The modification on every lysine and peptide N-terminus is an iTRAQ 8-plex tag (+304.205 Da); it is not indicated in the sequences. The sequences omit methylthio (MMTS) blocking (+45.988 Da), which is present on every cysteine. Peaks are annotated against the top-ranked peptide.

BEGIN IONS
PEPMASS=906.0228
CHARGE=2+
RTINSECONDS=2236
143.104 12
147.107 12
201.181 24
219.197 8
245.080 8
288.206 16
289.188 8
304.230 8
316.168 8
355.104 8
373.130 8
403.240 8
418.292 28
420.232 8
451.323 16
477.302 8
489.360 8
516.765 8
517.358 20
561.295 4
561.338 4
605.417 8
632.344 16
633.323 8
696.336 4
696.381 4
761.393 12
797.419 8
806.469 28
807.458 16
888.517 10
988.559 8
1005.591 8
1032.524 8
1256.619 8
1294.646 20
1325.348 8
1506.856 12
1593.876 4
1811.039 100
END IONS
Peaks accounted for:
mz,ion
1811.039,prec+
418.292,b1+
806.469,b5+
517.358,b2+
451.323,y1+
1005.591,y6+
489.360,a2+
988.559,y6-NH3+
Suggested sequence: LVSSDPEINTK 0.90
Elemental formula: C65[13C]14H135N19[15N]2O26; Monoisotopic mass: 1810.0298 Da; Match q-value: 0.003; Measured neutral mass: 1810.031 Da; Order not fixed by the main ion series: S3-D5, P6-T10

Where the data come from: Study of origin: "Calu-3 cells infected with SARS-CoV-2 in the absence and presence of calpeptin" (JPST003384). Source organism: Homo sapiens. Digested with trypsin. Data were collected on TripleTOF 5600.